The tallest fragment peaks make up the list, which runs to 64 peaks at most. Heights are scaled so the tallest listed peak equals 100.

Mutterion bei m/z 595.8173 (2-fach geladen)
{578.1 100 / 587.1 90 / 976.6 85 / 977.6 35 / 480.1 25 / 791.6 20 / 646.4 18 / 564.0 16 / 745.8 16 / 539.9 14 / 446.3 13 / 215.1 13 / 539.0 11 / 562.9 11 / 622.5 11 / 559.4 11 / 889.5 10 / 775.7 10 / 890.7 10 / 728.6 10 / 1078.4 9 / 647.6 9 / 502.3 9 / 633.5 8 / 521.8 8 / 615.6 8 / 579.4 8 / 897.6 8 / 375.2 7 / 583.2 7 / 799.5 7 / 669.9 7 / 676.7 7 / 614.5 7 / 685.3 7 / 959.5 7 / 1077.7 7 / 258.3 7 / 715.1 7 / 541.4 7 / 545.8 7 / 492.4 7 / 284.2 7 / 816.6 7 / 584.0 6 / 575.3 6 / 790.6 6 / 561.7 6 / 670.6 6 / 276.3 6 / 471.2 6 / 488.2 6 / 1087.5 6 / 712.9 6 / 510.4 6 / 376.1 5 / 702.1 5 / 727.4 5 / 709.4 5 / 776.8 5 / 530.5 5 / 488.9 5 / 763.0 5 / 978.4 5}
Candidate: ITSNESLAVEK
Conf.: very high, 99%
Mods: none | Elemental formula: C50H87N13O20 | Calculated mass: 1189.6190 Da | Intensity explained: 50% | Bonds covered: 9 of 10 | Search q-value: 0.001 | Source protein: Jumonji, AT rich interactive domain protein 2 (Jarid2, Q9VT00) | Neutral mass: 1189.620 Da
Fragment annotation:
{578.1 100 ? / 587.1 90 prec-H2O++ / 976.6 85 y9 / 977.6 35 y9 M+1 / 480.1 25 y9-H2O++ / 791.6 20 ? / 646.4 18 y6 / 564.0 16 ? / 745.8 16 ? / 539.9 14 ? / 446.3 13 y4 / 215.1 13 b2 / 539.0 11 ? / 562.9 11 ? / 622.5 11 ? / 559.4 11 y5 / 889.5 10 y8 / 775.7 10 y7 / 890.7 10 ? / 728.6 10 ? / 1078.4 9 ? / 647.6 9 y6 M+1 / 502.3 9 ? / 633.5 8 ? / 521.8 8 ? / 615.6 8 ? / 579.4 8 ? / 897.6 8 b9-H2O / 375.2 7 y3 / 583.2 7 ? / 799.5 7 b8-NH3 / 669.9 7 ? / 676.7 7 ? / 614.5 7 b6-H2O / 685.3 7 ? / 959.5 7 y9-NH3 / 1077.7 7 y10 / 258.3 7 y2-H2O / 715.1 7 ? / 541.4 7 y5-H2O / 545.8 7 ? / 492.4 7 ? / 284.2 7 b3-H2O / 816.6 7 b8 / 584.0 6 ? / 575.3 6 ? / 790.6 6 ? / 561.7 6 ? / 670.6 6 ? / 276.3 6 y2 / 471.2 6 ? / 488.2 6 ? / 1087.5 6 ? / 712.9 6 ? / 510.4 6 ? / 376.1 5 ? / 702.1 5 ? / 727.4 5 b7-H2O / 709.4 5 ? / 776.8 5 y7 M+1 / 530.5 5 ? / 488.9 5 y9++ / 763.0 5 ? / 978.4 5 ?}

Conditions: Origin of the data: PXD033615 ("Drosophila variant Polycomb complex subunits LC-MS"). Sample: Drosophila melanogaster. Conditions of this sample: material: embryo nuclear extract; time: 12 to 24 h embryos; treatment: bait Jarid2; genotype: BioTAP-tagged transgenic line; method: BioTAP-XL affinity purification. Protein digestion was performed with trypsin. MS/MS fragmentation: CID. Fragment masses are of low resolution, good to about 0.5 m/z.